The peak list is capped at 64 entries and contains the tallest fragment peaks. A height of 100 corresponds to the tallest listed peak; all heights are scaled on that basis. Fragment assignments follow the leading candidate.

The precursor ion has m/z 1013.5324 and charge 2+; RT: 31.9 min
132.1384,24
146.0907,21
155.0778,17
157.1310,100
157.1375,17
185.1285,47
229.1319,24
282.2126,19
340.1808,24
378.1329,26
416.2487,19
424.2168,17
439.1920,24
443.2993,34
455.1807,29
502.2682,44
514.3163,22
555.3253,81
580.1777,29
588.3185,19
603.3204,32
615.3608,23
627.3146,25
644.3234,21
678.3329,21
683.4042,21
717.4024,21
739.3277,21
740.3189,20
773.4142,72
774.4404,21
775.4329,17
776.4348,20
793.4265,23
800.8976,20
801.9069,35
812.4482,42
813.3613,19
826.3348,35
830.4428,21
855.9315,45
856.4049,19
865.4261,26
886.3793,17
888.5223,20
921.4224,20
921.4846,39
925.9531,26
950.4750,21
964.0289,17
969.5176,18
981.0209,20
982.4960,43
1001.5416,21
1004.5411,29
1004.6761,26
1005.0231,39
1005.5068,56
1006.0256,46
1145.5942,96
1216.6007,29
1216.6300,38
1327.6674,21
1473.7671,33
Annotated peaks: a2 = 157.1310, b2 = 185.1285, y2-17 = 229.1319, y5 = 502.2682, y6 = 615.3608, y8 = 773.4142, b7-17 = 793.4265, y16(2+) = 800.8976, y17-18(2+) = 855.9315, y17-17(2+) = 856.4049, y18(2+) = 921.4846, y19-17(2+) = 969.5176, y10 = 1001.5416, parent-18(2+) = 1004.5411, parent-17(2+) = 1005.0231, y12 = 1145.5942, y13 = 1216.6300, y14-17 = 1327.6674
Peptide: ALLQQQQAGSDLGTLQGAAR
Conf.: fair
Neutral mass: 2025.050 Da

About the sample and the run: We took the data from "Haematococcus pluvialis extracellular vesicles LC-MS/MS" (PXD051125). Experimental condition: organism: Haematococcus pluvialis; material: extracellular vesicles from culture medium; treatment: high light (350 µmol/m2/s) and sodium acetate (45 mM) stress; extract: exosome protein extraction kit, tryptic peptides; method: TMT labelling, HPLC fractionation, LC-MS/MS. Proteins were subjected to digestion with trypsin.